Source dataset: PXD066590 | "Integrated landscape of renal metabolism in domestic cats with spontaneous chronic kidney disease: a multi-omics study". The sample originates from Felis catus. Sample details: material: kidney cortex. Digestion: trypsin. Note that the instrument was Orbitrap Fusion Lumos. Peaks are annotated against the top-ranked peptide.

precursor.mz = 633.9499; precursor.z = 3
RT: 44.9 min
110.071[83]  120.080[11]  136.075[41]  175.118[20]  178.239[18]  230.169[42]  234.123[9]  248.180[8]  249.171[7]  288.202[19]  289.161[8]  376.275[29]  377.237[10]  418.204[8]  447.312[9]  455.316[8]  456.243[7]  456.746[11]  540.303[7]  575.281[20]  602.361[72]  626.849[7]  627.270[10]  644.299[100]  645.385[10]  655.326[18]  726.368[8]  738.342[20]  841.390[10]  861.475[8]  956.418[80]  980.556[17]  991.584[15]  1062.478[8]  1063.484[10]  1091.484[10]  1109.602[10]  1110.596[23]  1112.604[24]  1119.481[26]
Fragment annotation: immonium H = 110.07 | immonium F = 120.08 | immonium Y = 136.08 | y1 = 175.12 | cleaved tag = 230.17 | y2 = 289.16 | b1 = 377.24 | y3 = 418.20 | b2 = 540.30 | y5-17 = 627.27 | y5 = 644.30 | b3 = 655.33 | b4 = 726.37 | b5 = 841.39 | b6 = 956.42 | a7 = 1091.48 | b7 = 1119.48
Likeliest peptide: (tmt)-FYDADDYHPEENR, near certain, 99%
Mods: a TMT 6/10/11-plex tag on the N-terminus
Formula: C81[13C]4H115N20[15N]O29
Calculated mass: 1898.8274 Da
Error: +0.2 ppm
Bond coverage: 11 of 12
Precursor neutral mass: 1898.828 Da